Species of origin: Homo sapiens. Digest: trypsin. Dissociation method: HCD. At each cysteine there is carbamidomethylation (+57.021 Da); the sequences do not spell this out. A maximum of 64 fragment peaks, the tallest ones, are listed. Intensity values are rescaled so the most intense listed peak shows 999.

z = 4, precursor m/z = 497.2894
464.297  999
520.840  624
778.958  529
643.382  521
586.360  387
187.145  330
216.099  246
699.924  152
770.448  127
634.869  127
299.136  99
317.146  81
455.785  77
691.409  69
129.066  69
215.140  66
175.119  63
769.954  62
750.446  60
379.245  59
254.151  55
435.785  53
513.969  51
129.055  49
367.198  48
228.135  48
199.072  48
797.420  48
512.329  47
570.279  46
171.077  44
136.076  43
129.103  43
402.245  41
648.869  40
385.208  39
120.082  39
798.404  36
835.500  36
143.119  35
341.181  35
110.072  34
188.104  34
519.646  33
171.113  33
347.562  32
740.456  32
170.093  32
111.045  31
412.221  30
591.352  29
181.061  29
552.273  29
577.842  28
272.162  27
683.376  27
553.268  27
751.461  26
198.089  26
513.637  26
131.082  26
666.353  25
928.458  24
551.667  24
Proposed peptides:
  TNTIGTLNMLGLAKRVGAR | 0.99
Mods: none
Molecular formula: C84H152N28O25S
Theoretical neutral mass: 1985.1204 Da
Intensity explained: 87%
Taxon: Homo sapiens
Stretches of unproven order: T1-N2, A13-R15, V16-A18
Ion assignments:
464.297  999 <y9^2>
520.840  624 <y10^2>
778.958  529 <y15^2>
643.382  521 <y12^2>
586.360  387 <y11^2>
187.145  330 <int TI-CO>
216.099  246 <b2>
699.924  152 <y13^2>
770.448  127 <y15-NH3^2>
634.869  127 <y12-NH3^2>
299.136  99 <b3-H2O>
317.146  81 <b3>
455.785  77 <y9-NH3^2>
691.409  69 <y13-NH3^2>
129.066  69 <int GA>
215.140  66 <int TI>
175.119  63 <y1>
769.954  62 <y15-H2O^2>
750.446  60 <y14^2>
379.245  59 <y7^2>
254.151  55 <int TIG-H2O>
435.785  53 <y8^2>
513.969  51 <?>
129.055  49 <?>
367.198  48 <?>
228.135  48 <int LN>
199.072  48 <b2-NH3>
797.420  48 <b8-H2O>
512.329  47 <y10-NH3^2>
570.279  46 <?>
171.077  44 <?>
136.076  43 <?>
129.103  43 <?>
402.245  41 <y4>
648.869  40 <?>
385.208  39 <?>
120.082  39 <?>
798.404  36 <b8-NH3>
835.500  36 <y16^2>
143.119  35 <int IG-CO>
341.181  35 <?>
110.072  34 <?>
188.104  34 <a2>
519.646  33 <y15^3>
171.113  33 <int IG>
347.562  32 <y10^3>
740.456  32 <y7-NH3>
170.093  32 <?>
111.045  31 <?>
412.221  30 <b4-H2O>
591.352  29 <?>
181.061  29 <?>
552.273  29 <?>
577.842  28 <y11-NH3^2>
272.162  27 <int TIG>
683.376  27 <b7-H2O>
553.268  27 <?>
751.461  26 <?>
198.089  26 <b2-H2O>
513.637  26 <?>
131.082  26 <?>
666.353  25 <?>
928.458  24 <b9-H2O>
551.667  24 <?>